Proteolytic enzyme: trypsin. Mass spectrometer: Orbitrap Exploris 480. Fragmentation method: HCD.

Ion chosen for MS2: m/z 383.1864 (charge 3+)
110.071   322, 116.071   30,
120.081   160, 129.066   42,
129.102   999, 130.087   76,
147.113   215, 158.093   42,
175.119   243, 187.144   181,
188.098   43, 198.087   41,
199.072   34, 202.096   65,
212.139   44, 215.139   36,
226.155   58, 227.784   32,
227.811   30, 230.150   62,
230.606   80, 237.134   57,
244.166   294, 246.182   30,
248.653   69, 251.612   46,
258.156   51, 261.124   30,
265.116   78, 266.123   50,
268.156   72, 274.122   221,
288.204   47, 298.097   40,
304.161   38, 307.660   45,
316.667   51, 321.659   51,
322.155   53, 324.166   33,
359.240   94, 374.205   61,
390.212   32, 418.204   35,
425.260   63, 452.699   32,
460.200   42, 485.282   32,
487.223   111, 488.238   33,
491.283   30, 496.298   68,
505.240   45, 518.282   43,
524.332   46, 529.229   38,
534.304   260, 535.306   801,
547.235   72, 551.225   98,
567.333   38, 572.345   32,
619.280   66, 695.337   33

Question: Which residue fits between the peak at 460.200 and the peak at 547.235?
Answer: Measured gap 87.035 versus residue mass 87.032: a match to serine (S).

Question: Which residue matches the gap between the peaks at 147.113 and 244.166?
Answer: The spacing of 97.053 matches proline (P), whose residue mass is 97.053.

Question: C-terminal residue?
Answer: It is lysine (K).

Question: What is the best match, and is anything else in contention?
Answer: HGAHGSLEDPK [0.99]

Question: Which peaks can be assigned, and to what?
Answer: 110.071 [immonium H]; 129.102 [y1-18]; 130.087 [y1-17]; 147.113 [y1]; 202.096 [b4^2]; 226.155 [y2-18]; 230.606 [b5^2]; 244.166 [y2]; 265.116 [b6-18^2]; 266.123 [b3]; 274.122 [b6^2]; 321.659 [b7-18^2]; 452.699 [b9^2]; 460.200 [b5]; 488.238 [y4]; 529.229 [b6-18]; 547.235 [b6]

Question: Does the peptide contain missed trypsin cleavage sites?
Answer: There are none.

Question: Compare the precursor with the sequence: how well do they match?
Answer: m/z (calc) = 383.1879; error = -3.8 ppm.

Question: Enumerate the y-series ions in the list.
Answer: y1, y2 and y4.

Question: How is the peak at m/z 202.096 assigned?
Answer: The peak at m/z 202.096 comes from b4^2, that is, the first 4 residues (HGAH), charge 2+.